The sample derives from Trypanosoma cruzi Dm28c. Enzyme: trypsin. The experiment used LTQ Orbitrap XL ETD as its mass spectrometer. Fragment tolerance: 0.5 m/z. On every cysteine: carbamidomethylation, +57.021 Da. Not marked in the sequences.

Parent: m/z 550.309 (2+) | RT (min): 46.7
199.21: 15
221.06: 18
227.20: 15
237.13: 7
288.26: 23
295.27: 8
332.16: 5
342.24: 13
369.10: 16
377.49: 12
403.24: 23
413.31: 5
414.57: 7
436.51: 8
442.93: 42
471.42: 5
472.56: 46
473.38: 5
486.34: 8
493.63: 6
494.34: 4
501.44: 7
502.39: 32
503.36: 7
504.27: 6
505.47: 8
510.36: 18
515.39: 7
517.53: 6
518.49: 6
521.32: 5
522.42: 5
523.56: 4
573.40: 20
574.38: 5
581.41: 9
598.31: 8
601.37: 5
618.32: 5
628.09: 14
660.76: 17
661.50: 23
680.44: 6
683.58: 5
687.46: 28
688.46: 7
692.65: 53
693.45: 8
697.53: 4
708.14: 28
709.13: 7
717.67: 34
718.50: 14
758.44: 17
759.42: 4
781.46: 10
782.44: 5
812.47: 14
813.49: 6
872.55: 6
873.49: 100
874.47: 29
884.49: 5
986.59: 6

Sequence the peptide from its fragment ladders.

The precursor at m/z 550.309 with charge 2+ has a neutral mass of 1098.603 Da.

The y series is read from the C-terminus and starts from water plus a proton (19.018):
y2 288.26: +269.24 = a mass that would fit L/I + R
y3 403.24: +114.98 = D
y4 502.39: +99.15 = V
y5 573.40: +71.01 = A
y6 687.46: +114.06 = N
y7 758.44: +70.98 = A
y8 873.49: +115.05 = D
y9 986.59: +113.10 = L/I
What is left from the last y ion to MH+: 113.02 = L/I

b fragments, read from the N-terminus, starting with one proton (1.007):
b2 227.20: +226.19 = a mass that would fit E + P, or L/I + L/I
b3 342.24: +115.04 = D
b4 413.31: +71.07 = A
b6 598.31: +185.00 = a mass that would fit A + N, or G + K/Q
b7 697.53: +99.22 = V
b8 812.47: +114.94 = D
Whole peptide (MH+, less water) minus the last b ion: 269.13 = a mass that would fit L/I + R

That gives LLDANAVD[gap 269.24]; these steps do not settle the rest. Each L may be isoleucine.

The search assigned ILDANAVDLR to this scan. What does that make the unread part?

The gap of 269.24 is LR, calculated 269.185.
Whole peptide: calculated 1098.603 Da, measured 1098.603.

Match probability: 99%
Explained peaks:
y2 +LR	288.26
y3 +D	403.24
y4 +V	502.39
y5 +A	573.40
y6 +N	687.46
y7 +A	758.44
y8 +D	873.49
y9 +L	986.59
b2 +IL	227.20
b3 +D	342.24
b4 +A	413.31
b6 +NA	598.31
b7 +V	697.53
b8 +D	812.47
b5-NH3	510.36
b6-NH3	581.41
b7-NH3	680.44
a2	199.21
y4 M+1	503.36
y5 M+1	574.38
y6 M+1	688.46
y7 M+1	759.42
b8 M+1	813.49
y8 M+1	874.47